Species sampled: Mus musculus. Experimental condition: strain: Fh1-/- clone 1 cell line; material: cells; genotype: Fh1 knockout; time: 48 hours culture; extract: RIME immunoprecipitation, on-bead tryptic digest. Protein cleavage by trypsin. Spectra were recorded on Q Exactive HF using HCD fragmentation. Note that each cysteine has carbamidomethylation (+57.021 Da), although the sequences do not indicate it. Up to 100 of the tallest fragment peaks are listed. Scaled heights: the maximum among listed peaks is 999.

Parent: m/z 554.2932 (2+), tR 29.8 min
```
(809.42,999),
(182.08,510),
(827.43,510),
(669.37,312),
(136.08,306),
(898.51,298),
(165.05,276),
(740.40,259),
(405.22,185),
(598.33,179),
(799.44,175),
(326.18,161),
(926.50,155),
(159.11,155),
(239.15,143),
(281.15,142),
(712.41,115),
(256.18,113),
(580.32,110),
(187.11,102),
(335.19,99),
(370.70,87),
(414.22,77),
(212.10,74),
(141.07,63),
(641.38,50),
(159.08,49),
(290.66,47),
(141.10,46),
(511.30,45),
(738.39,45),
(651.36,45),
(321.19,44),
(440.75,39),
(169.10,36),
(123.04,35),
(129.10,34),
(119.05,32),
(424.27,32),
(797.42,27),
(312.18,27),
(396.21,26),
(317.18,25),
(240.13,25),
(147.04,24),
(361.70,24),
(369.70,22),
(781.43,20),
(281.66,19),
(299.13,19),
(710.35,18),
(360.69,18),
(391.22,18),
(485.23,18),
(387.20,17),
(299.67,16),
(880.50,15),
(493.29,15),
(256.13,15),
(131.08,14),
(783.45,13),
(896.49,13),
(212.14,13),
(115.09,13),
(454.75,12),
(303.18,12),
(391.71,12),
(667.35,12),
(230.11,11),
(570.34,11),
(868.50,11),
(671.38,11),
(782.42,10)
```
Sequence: VRPASSAASVY
How sure: high
Chemical formula: C48H78N14O16; Monoisotopic mass: 1106.5720 Da; Error: -0.2 ppm; Matched intensity: 85%; Observed mass: 1106.572 Da; Cleavage: one end was not made by the enzyme
Marked peaks: 131.08 [AS-28 internal] | 136.08 [imm Y] | 141.07 [AS-18 internal] | 141.10 [PA-28 internal] | 159.08 [AS internal] | 159.11 [SV-28 internal] | 169.10 [PA internal] | 182.08 [y1] | 187.11 [SV internal] | 212.10 [SAA-18 internal] | 230.11 [SAA internal] | 239.15 [b2-17] | 256.13 [PAS internal] | 256.18 [b2] | 281.15 [y2] | 290.66 [b6-18(2+)] | 299.67 [b6(2+)] | 326.18 [b7-18(2+)] | 335.19 [b7(2+)] | 361.70 [b8-18(2+)] | 370.70 [b8(2+)] | 405.22 [b9-18(2+)] | 414.22 [b9(2+)] | 424.27 [b4] | 454.75 [b10-18(2+)] | 485.23 [PASSAA internal] | 493.29 [b5-18] | 511.30 [b5] | 570.34 [a6] | 580.32 [b6-18] | 598.33 [b6] | 651.36 [b7-18] | 669.37 [b7] | 712.41 [a8] | 740.40 [b8] | 799.44 [a9] | 809.42 [b9-18] | 827.43 [b9] | 898.51 [a10] | 926.50 [b10]